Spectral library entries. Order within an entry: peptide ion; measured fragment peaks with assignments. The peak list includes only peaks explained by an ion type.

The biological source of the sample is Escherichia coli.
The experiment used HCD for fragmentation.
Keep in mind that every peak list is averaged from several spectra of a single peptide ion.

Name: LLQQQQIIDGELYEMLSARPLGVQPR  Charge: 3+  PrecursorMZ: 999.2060
227.177,16 b2; 257.126,27 internal-QQ; 272.172,4 y2;
355.236,19 b3; 385.185,11 internal-QQQ; 466.269,5 b4-NH3;
483.297,11 b4; 594.330,8 b5-NH3; 611.355,11 b5;
662.883,7 y12^2+; 722.389,8 b6-NH3; 727.404,5 y13^2+;
766.460,7 y7; 808.935,7 y14^2+; 835.472,5 b7-NH3;
852.495,13 b7; 865.479,11 y15^2+; 929.995,5 y16^2+;
958.513,76 y17^2+; 1007.517,4 y18-NH3^2+; 1016.025,67 y18^2+;
1063.580,6 b9-NH3; 1064.060,4 y19-NH3^2+; 1072.568,100 y19^2+;
1129.115,61 y20^2+; 1184.143,8 y21-H2O^2+; 1184.635,24 y21-NH3^2+;
1193.148,48 y21^2+; 1248.171,6 y22-H2O^2+; 1248.663,22 b11-H2O;
1257.171,35 y22^2+; 1312.690,17 y23-NH3^2+; 1321.199,26 y23^2+;
1376.715,8 y24-NH3^2+; 1385.234,7 y24^2+
Match confidence: almost certain

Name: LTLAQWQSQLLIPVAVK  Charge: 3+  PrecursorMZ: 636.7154
147.113,14 y1; 159.092,25 imm W; 187.144,17 a2;
197.129,22 b2-H2O; 215.139,27 b2; 229.155,29 y2-NH3;
246.181,7 y2; 268.166,30 internal-PVA; 310.213,21 b3-H2O;
313.187,9 internal-LAQ; 317.219,17 y3; 367.234,18 internal-PVAV;
381.250,8 b4-H2O; 399.261,8 b4; 513.340,100 y5;
527.320,14 b5; 626.425,37 y6; 713.401,8 b6;
739.509,42 y7; 841.459,7 b7; 852.596,26 y8;
1056.546,8 b9; 1067.684,12 y10
Match confidence: almost certain

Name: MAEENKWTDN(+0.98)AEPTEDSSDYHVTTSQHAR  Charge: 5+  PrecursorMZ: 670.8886
231.097,10 internal-TE; 246.156,9 y2; 301.130,8 internal-YH;
332.129,15 b3; 383.215,13 y3; 400.535,8 y10^3+;
443.178,16 internal-PTED; 511.275,8 y4; 518.769,20 y9^2+;
598.306,19 y5; 600.301,35 y10^2+; 610.750,11 b10^2+;
644.289,87 y17^3+; 646.271,15 b11^2+; 657.812,11 y11^2+;
699.354,26 y6; 701.331,23 y12^2+; 710.789,8 b12^2+;
744.845,47 y13^2+; 793.853,8 y14-NH3^2+; 800.401,100 y7;
802.358,77 y14^2+; 857.875,21 y15-H2O^2+; 866.880,61 y15^2+;
889.383,13 b7; 899.472,57 y8; 908.397,12 y16-H2O^2+;
917.404,55 y16^2+; 956.924,18 y17-H2O^2+; 965.930,76 y17^2+;
1021.448,9 y18-H2O^2+; 1036.534,22 y9; 1105.462,14 b9;
1199.593,11 y10; 1291.528,11 b11; 1420.572,12 b12
Match confidence: highly likely

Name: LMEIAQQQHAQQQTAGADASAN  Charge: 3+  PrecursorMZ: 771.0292
204.098,77 y2; 217.137,93 a2; 244.093,28 internal-GAD;
245.132,71 b2; 274.103,18 y3-NH3; 291.130,19 y3;
374.174,100 b3; 445.210,20 internal-MEIA; 459.264,10 a4;
487.259,17 b4; 558.297,9 b5; 809.394,17 b14-H2O^2+;
818.399,14 b14^2+; 966.463,23 b18-H2O^2+; 1079.530,14 b9;
1150.563,14 b10; 1278.629,30 b11; 1406.688,22 b12;
1534.743,17 b13
Match confidence: almost certain

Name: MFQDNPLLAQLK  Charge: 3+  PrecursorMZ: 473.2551
120.081,85 imm F; 129.102,35 y1-H2O; 130.087,18 y1-NH3;
147.113,29 y1; 251.122,27 a2; 260.197,33 y2;
358.135,10 internal-QDN; 370.245,12 y3-H2O; 371.229,21 y3-NH3;
388.255,10 y3; 391.161,8 internal-FQD; 391.762,9 y7^2+;
459.294,44 y4; 522.204,11 b4; 572.377,100 y5;
619.223,12 b5-NH3; 636.245,35 b5; 685.465,13 y6;
733.301,8 b6; 782.515,9 y7
Match confidence: almost certain